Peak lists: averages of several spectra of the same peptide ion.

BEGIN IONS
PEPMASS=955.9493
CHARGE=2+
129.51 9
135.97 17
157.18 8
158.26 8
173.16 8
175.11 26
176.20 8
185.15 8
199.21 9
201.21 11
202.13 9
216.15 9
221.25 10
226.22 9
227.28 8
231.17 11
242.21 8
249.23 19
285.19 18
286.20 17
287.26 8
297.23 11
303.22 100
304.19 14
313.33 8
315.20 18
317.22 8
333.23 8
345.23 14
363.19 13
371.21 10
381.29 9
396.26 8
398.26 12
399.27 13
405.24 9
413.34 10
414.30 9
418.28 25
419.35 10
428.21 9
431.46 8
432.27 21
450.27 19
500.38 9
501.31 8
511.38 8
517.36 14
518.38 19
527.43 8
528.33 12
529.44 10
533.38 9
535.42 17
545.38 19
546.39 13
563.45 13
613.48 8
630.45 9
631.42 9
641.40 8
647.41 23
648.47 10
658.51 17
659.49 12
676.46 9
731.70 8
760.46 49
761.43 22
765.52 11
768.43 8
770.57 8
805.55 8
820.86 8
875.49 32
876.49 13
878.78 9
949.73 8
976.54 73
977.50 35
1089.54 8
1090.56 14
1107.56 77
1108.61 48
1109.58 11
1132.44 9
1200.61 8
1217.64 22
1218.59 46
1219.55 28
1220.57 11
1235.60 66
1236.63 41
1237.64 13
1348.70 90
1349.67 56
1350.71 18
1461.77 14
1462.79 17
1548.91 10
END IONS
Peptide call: FTNSLLQMTDLNDDQR
Match confidence: confident, 99%
Competing matches: -
Chemical formula: C79H127N23O30S | Share of listed intensity explained: 65% | Bonds covered: 14 of 15 | Order taken from the database: F1-T2
Marked peaks:
| m/z | ion |
|---|---|
| 157.18 | y1-H2O |
| 175.11 | y1 |
| 221.25 | a2 |
| 231.17 | b2-H2O |
| 249.23 | b2 |
| 285.19 | y2-H2O |
| 303.22 | y2 |
| 345.23 | b3-H2O |
| 363.19 | b3 |
| 418.28 | y3 |
| 419.35 | y3 iso1 |
| 432.27 | b4-H2O |
| 450.27 | b4 |
| 533.38 | y4 |
| 535.42 | a5 |
| 545.38 | b5-H2O |
| 563.45 | b5 |
| 647.41 | y5 |
| 658.51 | b6-H2O |
| 676.46 | b6 |
| 731.70 | y12^2+ |
| 760.46 | y6 |
| 761.43 | y6 iso1 |
| 875.49 | y7 |
| 876.49 | y7 iso1 |
| 976.54 | y8 |
| 977.50 | y8 iso1 |
| 1089.54 | y9-H2O |
| 1090.56 | y9-NH3 |
| 1107.56 | y9 |
| 1108.61 | y9 iso1 |
| 1217.64 | y10-H2O |
| 1218.59 | y10-NH3 |
| 1219.55 | y10-NH3 iso1 |
| 1235.60 | y10 |
| 1236.63 | y10 iso1 |
| 1348.70 | y11 |
| 1349.67 | y11 iso1 |
| 1461.77 | y12 |
| 1548.91 | y13 |

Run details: The sample under study is from Zea mays. Fragmentation was done with HCD. Fragments were measured at unit resolution, so match them within 0.5 m/z.